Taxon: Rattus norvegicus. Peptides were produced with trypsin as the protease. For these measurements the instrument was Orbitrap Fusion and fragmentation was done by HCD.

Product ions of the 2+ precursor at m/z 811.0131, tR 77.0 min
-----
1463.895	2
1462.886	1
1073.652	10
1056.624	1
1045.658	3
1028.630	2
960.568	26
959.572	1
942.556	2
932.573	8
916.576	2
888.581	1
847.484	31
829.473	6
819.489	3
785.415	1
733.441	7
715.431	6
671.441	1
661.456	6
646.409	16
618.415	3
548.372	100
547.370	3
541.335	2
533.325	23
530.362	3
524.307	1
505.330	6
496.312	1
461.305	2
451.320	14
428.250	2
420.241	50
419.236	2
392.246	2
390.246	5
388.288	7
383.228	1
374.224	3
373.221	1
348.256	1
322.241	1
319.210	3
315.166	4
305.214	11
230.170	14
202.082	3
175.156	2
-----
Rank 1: [TMTpro]-DILSNLIPK[TMTpro]
Confidence: firm
Modifications: a TMTpro tag on the N-terminus and a TMTpro tag on K9
Chemical formula: C62[13C]14H131N13[15N]4O20
Mass error: +0.6 ppm
Share of listed intensity explained: 86%
Bond coverage: 8 of 8
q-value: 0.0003
Precursor neutral mass: 1620.012 Da
Order taken from the database: none
Explained peaks:
- 548.372: y2
- 420.241: b1
- 847.484: b5
- 960.568: b6
- 533.325: b2
- 646.409: b3
- 451.320: y1
- 305.214: tag ion
- 1073.652: b7
- 932.573: a6
- 733.441: b4
- 505.330: a2
- 715.431: b4-H2O
- 661.456: y3
- 829.473: b5-H2O
- 315.166: LSN internal
- 618.415: a3
- 819.489: a5
- 202.082: SN internal
- 530.362: y2-H2O
- 1045.658: a7
- 392.246: a1
- 428.250: ILSN internal
- 942.556: b6-H2O
- 1056.624: b7-NH3
- 888.581: y5